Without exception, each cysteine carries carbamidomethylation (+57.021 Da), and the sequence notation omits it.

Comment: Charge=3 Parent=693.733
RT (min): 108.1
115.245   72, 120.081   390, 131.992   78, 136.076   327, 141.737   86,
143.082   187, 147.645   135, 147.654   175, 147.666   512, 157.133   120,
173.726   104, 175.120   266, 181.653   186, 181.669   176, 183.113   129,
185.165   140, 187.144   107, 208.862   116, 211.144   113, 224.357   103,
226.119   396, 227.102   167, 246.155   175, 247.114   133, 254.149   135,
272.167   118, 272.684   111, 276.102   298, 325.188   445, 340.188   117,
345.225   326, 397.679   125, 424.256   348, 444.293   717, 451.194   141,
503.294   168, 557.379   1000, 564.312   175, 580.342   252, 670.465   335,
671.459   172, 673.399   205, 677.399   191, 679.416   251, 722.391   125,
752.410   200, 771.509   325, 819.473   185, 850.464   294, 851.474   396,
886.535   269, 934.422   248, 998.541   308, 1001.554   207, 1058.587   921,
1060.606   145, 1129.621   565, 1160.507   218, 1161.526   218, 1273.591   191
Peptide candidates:
#1 AALPQVVGTIAGDDTILVVAR 99%
Molecular formula: C92H159N25O29
Calculated mass: 2078.1736 Da
Bonds covered: 14 of 20
Protein: Arginine repressor (argR, P9WPY9)
Residues: 134-154
Species: Mycobacterium tuberculosis
Measured neutral mass: 2078.177 Da
Order taken from the database: L3-V6, G8-I10
Assigned peaks: 143.082: b(2), 175.120: y(1), 211.144: internal LP, 226.119: internal PQ, 246.155: y(2), 325.188: internal PQV, 345.225: y(3), 424.256: internal PQVV, 444.293: y(4), 557.379: y(5), 580.342: b(6), 670.465: y(6), 679.416: b(7), 771.509: y(7), 819.473: b(9)-H2O, 886.535: y(8), 1001.554: y(9), 1058.587: y(10), 1060.606: b(12)-H2O, 1129.621: y(11)

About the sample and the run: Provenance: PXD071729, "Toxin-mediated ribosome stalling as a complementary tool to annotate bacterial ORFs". This one is from Mycobacterium tuberculosis H37Rv. Cleaved with trypsin. Source instrument: Orbitrap Eclipse.